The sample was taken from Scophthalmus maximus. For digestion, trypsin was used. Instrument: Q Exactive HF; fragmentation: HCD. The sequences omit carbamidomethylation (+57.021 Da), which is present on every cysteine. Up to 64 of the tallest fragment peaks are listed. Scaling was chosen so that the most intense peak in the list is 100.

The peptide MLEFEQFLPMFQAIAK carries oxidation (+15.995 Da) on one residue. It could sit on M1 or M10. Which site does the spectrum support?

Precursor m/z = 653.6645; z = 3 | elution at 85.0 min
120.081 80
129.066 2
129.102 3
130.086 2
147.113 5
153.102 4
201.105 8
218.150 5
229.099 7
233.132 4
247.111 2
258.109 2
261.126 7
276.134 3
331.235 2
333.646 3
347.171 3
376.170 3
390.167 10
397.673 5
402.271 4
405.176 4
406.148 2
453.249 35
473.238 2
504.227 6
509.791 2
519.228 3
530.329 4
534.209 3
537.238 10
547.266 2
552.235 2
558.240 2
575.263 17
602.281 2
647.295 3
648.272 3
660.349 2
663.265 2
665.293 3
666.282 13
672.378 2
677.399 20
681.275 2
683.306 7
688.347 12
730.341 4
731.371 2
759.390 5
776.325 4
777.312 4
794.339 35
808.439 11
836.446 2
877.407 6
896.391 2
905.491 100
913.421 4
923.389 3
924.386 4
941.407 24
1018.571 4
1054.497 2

Localization to M1 is in line with y8 2+ at 453.249, b6 at 794.339 and y8 at 905.491; localization to M10 is not. Site = M1; peptide = M[+15.9949]LEFEQFLPMFQAIAK.

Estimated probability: 99%
Peak annotations:
immonium F: 120.081
y1-H2O: 129.102
y1-NH3: 130.086
y1: 147.113
internal PM-CO: 201.105
y2: 218.150
internal PM: 229.099
a2: 233.132
internal EQ: 258.109
b2: 261.126
internal QF: 276.134
y3: 331.235
internal FQA: 347.171
internal PMF: 376.170
b3: 390.167
y4: 402.271
internal FEQ: 405.176
y8 2+: 453.249
b4-CH4SO: 473.238
internal PMFQ: 504.227
y9 2+: 509.791
b4-H2O: 519.228
y5: 530.329
b4: 537.238
internal PMFQA: 575.263
b5-CH4SO: 602.281
b5-H2O: 648.272
b5: 666.282
y6: 677.399
internal PMFQAI: 688.347
b6-CH4SO: 730.341
b6-H2O: 776.325
b6-NH3: 777.312
b6: 794.339
y7: 808.439
b7-CH4SO: 877.407
y8: 905.491
b7-H2O: 923.389
b7-NH3: 924.386
b7: 941.407
y9: 1018.571
b8: 1054.497